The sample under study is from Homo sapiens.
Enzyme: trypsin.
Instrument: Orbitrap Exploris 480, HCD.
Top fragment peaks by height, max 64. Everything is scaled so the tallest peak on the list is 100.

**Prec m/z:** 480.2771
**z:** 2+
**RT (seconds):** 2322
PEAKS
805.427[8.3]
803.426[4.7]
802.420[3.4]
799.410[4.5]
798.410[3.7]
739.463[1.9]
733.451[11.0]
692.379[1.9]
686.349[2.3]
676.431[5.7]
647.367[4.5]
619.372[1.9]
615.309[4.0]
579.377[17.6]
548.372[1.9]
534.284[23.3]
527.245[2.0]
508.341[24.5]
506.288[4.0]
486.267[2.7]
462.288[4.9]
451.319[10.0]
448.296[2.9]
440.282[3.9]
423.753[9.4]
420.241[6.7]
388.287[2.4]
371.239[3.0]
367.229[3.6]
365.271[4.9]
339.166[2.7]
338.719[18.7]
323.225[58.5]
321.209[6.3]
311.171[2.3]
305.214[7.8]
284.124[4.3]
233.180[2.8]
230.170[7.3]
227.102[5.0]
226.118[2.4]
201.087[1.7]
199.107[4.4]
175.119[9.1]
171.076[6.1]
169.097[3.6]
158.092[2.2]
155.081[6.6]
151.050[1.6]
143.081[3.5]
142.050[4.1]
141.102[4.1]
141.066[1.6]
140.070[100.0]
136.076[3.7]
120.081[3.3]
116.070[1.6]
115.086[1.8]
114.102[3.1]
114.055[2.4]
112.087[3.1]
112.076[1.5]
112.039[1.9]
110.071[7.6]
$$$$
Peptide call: EPGPGAK[TMTpro]
Estimated confidence: leaning, 80%
Alternative assignments: EPGPAGK[TMTpro], doubtful, 5%
These differ by one swap of neighbours.
Explained peaks, assuming the first: 451.319 is y1; 579.377 is y3; 676.431 is y4; 338.719 is y4++; 733.451 is y5; 367.229 is y5++; 227.102 is b2; 284.124 is b3; 199.107 is a2; 305.214 is intact tag